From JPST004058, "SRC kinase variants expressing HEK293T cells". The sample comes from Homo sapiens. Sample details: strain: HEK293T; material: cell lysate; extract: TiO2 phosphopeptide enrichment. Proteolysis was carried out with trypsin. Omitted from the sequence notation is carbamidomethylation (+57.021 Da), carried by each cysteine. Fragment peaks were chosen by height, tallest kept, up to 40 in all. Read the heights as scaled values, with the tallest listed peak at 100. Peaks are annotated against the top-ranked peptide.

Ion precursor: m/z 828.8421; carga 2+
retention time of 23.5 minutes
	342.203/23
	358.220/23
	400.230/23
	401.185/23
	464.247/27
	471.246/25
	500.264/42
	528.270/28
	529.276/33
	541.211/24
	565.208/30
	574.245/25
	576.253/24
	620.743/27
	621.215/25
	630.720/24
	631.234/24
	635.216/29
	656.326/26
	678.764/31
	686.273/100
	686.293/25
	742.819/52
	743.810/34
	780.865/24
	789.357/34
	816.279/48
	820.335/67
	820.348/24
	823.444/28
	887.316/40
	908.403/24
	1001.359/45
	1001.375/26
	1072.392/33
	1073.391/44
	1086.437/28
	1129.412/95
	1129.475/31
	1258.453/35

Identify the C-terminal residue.
K = lysine.

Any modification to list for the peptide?
Yes. Present: phosphorylation on Y10.

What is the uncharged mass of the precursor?
It is 1655.670 Da, since (m/z − 1.00728) × 2 gives that value.

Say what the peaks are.
816.279 y5, 887.316 y6 +A, 1001.359 y7 +N, 1072.392 y8 +A, 1129.412 y9 +G, 565.208 y9(2+), 1258.453 y10 +E, 686.273 y11(2+) +L, 742.819 y12(2+) +L, 528.270 b5, 656.326 b7 +GA, 621.215 y10-NH3(2+), 820.335 precursor-NH3(2+), 342.203 internal DLL, 471.246 internal DLLE

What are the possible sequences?
1. GDLLEGANAY[+79.9663]HCEK, probability 99%

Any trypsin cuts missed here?
Missed sites: 0.